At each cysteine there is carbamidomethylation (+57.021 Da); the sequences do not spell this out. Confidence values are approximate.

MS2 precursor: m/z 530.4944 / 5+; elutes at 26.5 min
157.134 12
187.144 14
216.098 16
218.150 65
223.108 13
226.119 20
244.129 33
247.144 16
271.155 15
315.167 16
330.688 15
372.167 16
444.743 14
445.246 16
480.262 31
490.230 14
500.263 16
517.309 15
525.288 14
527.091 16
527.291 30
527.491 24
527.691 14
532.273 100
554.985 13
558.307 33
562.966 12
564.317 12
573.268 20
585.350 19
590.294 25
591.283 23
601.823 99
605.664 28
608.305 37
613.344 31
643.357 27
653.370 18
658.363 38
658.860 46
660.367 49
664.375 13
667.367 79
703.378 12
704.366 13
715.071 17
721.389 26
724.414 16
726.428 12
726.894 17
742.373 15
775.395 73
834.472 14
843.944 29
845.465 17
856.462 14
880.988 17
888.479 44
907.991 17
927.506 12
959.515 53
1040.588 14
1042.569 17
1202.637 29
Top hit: KYSQTIIKSFHISGVALDKGQEAK 99%
Mods: none | Calculated monoisotopic mass: 2647.4334 Da | Precursor error: +0.9 ppm | Cleavages seen: 14 of 23 | Source protein: 39 kDa FK506-binding nuclear protein (Fkbp39, P54397) | Protein positions: 14-37
Matched peaks: int. SQ at 216.10; y2+ at 218.15; int. DK at 244.13; int. SGVA at 315.17; y6++ at 330.69; int. SFH at 372.17; y8++ at 444.74; b11+++ at 445.25; y9++ at 480.26; b4-NH3+ at 490.23; int. KSFH at 500.26; p-NH3^5 at 527.09; p-NH3^5 13C at 527.29; p-NH3^5 13C2 at 527.49; p-NH3^5 13C3 at 527.69; y5+ at 532.27; y11++ at 558.31; y16+++ at 562.97; b5-H2O+ at 590.29; b5-NH3+ at 591.28; y12++ at 601.82; y17+++ at 605.66; b5+ at 608.31; y18+++ at 643.36; y13++ at 658.36; b11-NH3++ at 658.86; y6+ at 660.37; b11++ at 667.37; b6-H2O+ at 703.38; b6-NH3+ at 704.37; b6+ at 721.39; y14++ at 726.89; y7+ at 775.40; b7+ at 834.47; y16++ at 843.94; b15++ at 845.47; b16++ at 880.99; y8+ at 888.48; y17++ at 907.99; y9+ at 959.52; y12+ at 1202.64

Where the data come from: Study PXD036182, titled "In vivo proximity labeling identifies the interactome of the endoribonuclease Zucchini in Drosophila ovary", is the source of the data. The sample material stems from Drosophila melanogaster. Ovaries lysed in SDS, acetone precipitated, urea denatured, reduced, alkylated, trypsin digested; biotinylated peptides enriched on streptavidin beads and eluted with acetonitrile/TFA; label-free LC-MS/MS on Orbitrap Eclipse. Sample details: material: ovary; genotype: transgenic Zucchini-TurboID; treatment: bait: Zucchini-TurboID; extract: streptavidin-enriched biotinylated peptides. The protease here was trypsin. Mass spectrometer Orbitrap Eclipse, fragmentation HCD.